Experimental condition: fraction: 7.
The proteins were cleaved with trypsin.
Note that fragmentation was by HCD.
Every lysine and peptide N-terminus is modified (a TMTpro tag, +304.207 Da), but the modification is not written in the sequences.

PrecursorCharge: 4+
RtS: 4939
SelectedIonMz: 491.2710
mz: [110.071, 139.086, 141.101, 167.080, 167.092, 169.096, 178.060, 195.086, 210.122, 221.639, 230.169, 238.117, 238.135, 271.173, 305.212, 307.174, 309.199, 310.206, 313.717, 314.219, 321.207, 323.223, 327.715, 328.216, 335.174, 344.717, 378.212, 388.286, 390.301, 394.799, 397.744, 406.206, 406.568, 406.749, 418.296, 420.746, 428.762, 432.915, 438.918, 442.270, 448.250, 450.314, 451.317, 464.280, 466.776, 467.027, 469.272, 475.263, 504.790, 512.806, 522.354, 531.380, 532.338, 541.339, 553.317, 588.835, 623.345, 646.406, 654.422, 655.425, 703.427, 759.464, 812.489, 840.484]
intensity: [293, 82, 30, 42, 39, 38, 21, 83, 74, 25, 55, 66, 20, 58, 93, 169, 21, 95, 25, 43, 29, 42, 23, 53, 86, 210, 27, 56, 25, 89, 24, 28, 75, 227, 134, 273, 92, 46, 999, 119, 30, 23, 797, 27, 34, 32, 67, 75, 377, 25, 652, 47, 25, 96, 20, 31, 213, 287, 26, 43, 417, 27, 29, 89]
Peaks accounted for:
451.317 y_1 +K
522.354 y_2 +A
310.206 y_3++ +P
418.296 b_1 +L
531.380 b_2 +L
646.406 b_3 +D
703.427 b_4 +G
840.484 b_5 +H
420.746 b_5++
469.272 b_6++ +P
504.790 b_7++ +A
553.317 b_8++ +P
588.835 b_9++ +A
344.717 y_4-H3PO4++
759.464 y_5-H3PO4
428.762 y_6-H3PO4++
464.280 y_7-H3PO4++
512.806 y_8-H3PO4++
623.345 b_10-H3PO4++
390.301 a_1
812.489 a_5
466.776 parent-H3PO4++++
141.101 internal PA-CO
167.092 internal GH-CO
169.096 internal PA
195.086 internal GH
110.071 immonium H
305.212 tag ion
467.027 parent-H3PO4++++ iso1
Peptide call: LLDGHPAPAS(ph)PAK (confident)
Formula: C73[13C]14H143N18[15N]4O26P | Monoisotopic mass: 1961.0633 Da | Error: -4.3 ppm | Matched intensity: 61% | Bonds covered: 12 of 12 | Stretches of unproven order: none